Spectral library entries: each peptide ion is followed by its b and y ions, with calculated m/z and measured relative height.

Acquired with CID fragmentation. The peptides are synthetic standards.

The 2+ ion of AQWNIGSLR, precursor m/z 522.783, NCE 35
    845.463:100 = y7
    432.257:64 = y4
    200.103:30 = b2
    613.309:29 = b5
    659.383:25 = y6
    545.341:14 = y5
    375.235:13 = y3
    386.182:10 = b3
    423.235:10 = y7(2+)
    487.264:10 = y8(2+)
    500.225:10 = b4
    670.331:7 = b6
    175.119:5 = y1
    288.203:5 = y2
    757.363:2 = b7
    870.447:2 = b8

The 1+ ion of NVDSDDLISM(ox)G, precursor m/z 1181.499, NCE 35
    872.400:100 = b8
    1106.467:42 = b10
    759.316:25 = b7
    959.432:19 = b9
    968.388:9 = y9
    853.361:5 = y8
    646.231:3 = b6
    651.302:3 = y6
    1067.456:3 = y10
    423.191:2 = y4
    531.205:2 = b5
    536.275:2 = y5
    766.329:2 = y7

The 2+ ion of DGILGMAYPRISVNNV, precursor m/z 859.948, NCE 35
    898.510:100 = y8
    821.386:58 = b8
    1061.574:43 = y9
    1132.611:28 = y10
    801.458:24 = y7
    658.323:23 = b7
    717.382:20 = y13(2+)
    1320.673:16 = y12
    1373.725:14 = b13
    587.286:10 = b6
    744.387:10 = b14(2+)
    1187.624:10 = b11
    645.357:9 = y6
    1263.651:7 = y11
    346.172:4 = y3
    532.273:4 = y5
    1074.540:4 = b10
    1274.656:4 = b12
    286.140:3 = b3
    445.241:3 = y4
    773.924:3 = y14(2+)
    918.439:3 = b9
    1487.767:3 = b14
    456.245:2 = b5
    1433.757:2 = y13
    399.224:1 = b4
    802.435:1 = y15(2+)

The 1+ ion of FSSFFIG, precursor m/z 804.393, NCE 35
    729.361:100 = b6
    616.277:37 = b5
    469.208:8 = b4
    570.292:6 = y5
    336.192:3 = y3
    483.260:3 = y4

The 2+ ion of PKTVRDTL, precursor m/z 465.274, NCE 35
    704.394:100 = y6
    226.155:35 = b2
    399.727:31 = b7(2+)
    416.748:21 = y7(2+)
    603.346:15 = y5
    349.203:10 = b6(2+)
    697.399:8 = b6
    233.150:7 = y2
    426.271:7 = b4
    832.489:7 = y7
    504.278:6 = y4
    582.372:6 = b5
    327.203:3 = b3

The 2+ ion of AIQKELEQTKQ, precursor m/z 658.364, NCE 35
    1041.557:100 = b9
    812.451:75 = b7
    875.447:69 = y7
    1169.652:67 = b10
    683.409:65 = b6
    570.325:54 = b5
    940.510:51 = b8
    566.304:46 = y9(2+)
    633.320:46 = y5
    1003.542:45 = y8
    504.278:42 = y4
    746.404:41 = y6
    376.219:31 = y3
    275.171:28 = y2
    313.187:28 = b3
    585.330:23 = b10(2+)
    622.846:21 = y10(2+)
    1131.600:14 = y9
    441.282:12 = b4
    502.275:5 = y8(2+)
    406.729:3 = b7(2+)
    342.208:2 = b6(2+)
    470.759:2 = b8(2+)

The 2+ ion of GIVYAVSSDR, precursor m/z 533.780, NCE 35
    464.210:100 = y4
    603.350:91 = b6
    797.379:90 = y7
    563.278:74 = y5
    377.178:63 = y3
    634.315:58 = y6
    504.282:56 = b5
    448.727:54 = y8(2+)
    690.382:54 = b7
    270.181:31 = b3
    896.447:29 = y8
    433.245:21 = b4
    290.146:17 = y2
    505.269:14 = y9(2+)
    777.414:10 = b8
    171.113:7 = b2
    399.193:4 = y7(2+)
    175.119:3 = y1
    892.441:3 = b9